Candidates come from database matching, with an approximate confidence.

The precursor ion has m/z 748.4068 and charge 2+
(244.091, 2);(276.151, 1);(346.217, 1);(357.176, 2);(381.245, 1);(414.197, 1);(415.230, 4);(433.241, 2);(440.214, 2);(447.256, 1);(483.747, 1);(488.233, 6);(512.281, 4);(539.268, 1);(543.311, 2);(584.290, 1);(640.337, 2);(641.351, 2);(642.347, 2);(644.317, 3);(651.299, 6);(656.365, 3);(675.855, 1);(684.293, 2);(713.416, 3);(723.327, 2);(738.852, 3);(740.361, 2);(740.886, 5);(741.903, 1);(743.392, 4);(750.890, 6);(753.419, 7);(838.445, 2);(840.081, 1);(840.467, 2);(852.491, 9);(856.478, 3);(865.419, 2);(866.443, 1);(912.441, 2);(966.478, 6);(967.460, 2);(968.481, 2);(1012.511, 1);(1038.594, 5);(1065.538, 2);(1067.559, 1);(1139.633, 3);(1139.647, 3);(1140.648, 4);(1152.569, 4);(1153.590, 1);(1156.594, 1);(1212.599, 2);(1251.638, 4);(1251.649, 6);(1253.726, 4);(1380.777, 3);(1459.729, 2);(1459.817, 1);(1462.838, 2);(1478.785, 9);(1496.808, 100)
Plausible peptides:
- DQLTK[Carboxymethyl]VLQEHVK	0.75
- something unlisted	0.25
Measured neutral mass: 1494.799 Da
Matched peaks: 244.091 (b(2)) | 357.176 (b(3)) | 440.214 (b(4)-H2O) | 512.281 (y(4)) | 640.337 (y(5)) | 644.317 (b(5)) | 743.392 (b(6)) | 753.419 (y(6)) | 852.491 (y(7)) | 856.478 (b(7)) | 1038.594 (y(8)) | 1139.647 (y(9)) | 1380.777 (y(11))

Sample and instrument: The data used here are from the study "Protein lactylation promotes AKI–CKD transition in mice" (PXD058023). The biological source of the sample is Mus musculus. The sample: material: kidney. Cleaved with trypsin. Mass spectrometer used: timsTOF Pro. Where isotope peaks gave a fragment's charge, it was converted to its singly charged m/z.